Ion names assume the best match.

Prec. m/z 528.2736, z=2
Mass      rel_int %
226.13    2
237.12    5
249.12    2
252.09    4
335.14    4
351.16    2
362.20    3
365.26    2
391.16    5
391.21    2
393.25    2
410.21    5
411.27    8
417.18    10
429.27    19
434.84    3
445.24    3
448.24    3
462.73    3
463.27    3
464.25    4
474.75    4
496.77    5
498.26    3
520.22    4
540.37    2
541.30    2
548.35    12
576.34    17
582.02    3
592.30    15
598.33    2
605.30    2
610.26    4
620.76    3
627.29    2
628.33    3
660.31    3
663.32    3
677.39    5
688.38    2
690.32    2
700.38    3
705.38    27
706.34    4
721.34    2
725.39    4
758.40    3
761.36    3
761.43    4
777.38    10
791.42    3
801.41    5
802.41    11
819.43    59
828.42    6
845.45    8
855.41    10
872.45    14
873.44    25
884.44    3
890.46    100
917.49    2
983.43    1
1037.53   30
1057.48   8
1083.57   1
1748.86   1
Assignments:
y2+ +AF 237.12
y3+ +N 351.16
y5+ +FE 627.29
b3+ +ITK[hydroxyisobutyryl] 429.27
b4+ +F 576.34
b5+ +E 705.38
b6+ +N 819.43
b6++ 410.21
b7+ +A 890.46
y5-NH3+ 610.26
y7-H2O++ 462.73
b3-H2O+ 411.27
b6-H2O+ 801.41
b6-NH3+ 802.41
b7-H2O+ 872.45
b7-NH3+ 873.44
a4+ 548.35
a5+ 677.39
internal TK[hydroxyisobutyryl]FE 592.30
internal K[hydroxyisobutyryl]FEN 605.30
Potential peptides: {"ITK[hydroxyisobutyryl]FENAF": "90%"}
Modified residues: hydroxyisobutyrylation on K3; Chemical formula: C50H74N10O15; Theoretical neutral mass: 1054.5335 Da; Share of listed intensity explained: 63%; Species: Mus musculus; Precursor neutral mass: 1054.533 Da; Cleavage: one end was not made by the enzyme; Order taken from the database: I1-K3

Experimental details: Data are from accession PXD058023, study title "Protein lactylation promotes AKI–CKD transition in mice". Organism(s): Mus musculus. Experimental condition: material: kidney. Proteolytic enzyme: trypsin. The measurements were made on timsTOF Pro. Peaks come from MaxQuant's processed lists, in which most multiply charged fragments are given as 1+.